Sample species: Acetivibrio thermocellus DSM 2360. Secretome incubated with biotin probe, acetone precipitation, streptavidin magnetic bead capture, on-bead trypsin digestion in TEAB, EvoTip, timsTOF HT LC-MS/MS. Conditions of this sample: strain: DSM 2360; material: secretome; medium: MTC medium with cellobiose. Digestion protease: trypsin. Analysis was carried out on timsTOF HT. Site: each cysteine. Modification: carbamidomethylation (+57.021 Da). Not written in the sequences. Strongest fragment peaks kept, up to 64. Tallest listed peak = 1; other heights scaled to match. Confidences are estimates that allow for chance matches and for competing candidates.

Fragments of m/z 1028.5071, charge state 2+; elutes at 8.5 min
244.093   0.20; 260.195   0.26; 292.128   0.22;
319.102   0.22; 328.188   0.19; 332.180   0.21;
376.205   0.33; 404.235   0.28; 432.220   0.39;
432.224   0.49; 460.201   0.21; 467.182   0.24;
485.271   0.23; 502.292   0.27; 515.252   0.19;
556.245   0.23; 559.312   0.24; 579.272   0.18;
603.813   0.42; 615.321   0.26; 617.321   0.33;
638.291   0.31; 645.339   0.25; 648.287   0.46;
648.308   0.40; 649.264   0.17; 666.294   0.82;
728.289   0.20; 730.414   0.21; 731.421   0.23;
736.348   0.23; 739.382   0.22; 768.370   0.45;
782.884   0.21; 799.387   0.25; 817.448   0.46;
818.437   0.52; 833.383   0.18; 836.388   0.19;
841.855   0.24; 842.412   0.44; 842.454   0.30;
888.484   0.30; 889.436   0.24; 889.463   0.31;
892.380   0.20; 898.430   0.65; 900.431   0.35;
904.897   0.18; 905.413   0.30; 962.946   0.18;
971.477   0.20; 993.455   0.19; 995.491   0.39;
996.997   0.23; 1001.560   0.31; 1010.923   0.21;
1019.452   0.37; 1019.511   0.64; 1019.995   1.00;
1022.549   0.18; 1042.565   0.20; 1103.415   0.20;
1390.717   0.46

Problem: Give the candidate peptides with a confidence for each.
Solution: FINGM[Oxidation]SPEYLASIDQNIK (prob. 99%)

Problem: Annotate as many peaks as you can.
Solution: y(2) (260.195), b(4) (432.224), y(4)-NH3 (485.271), y(4) (502.292), y(5) (617.321), b(6)-H2O (648.287), b(6)-NH3 (649.264), b(6) (666.294), y(6) (730.414), y(13)^2 (739.382), y(7) (817.448), y(8) (888.484), y(16)-H2O^2 (889.436), b(8) (892.380), y(16)^2 (898.430), y(9) (1001.560), p-H2O^2 (1019.511), p-NH3^2 (1019.995), y(12) (1390.717)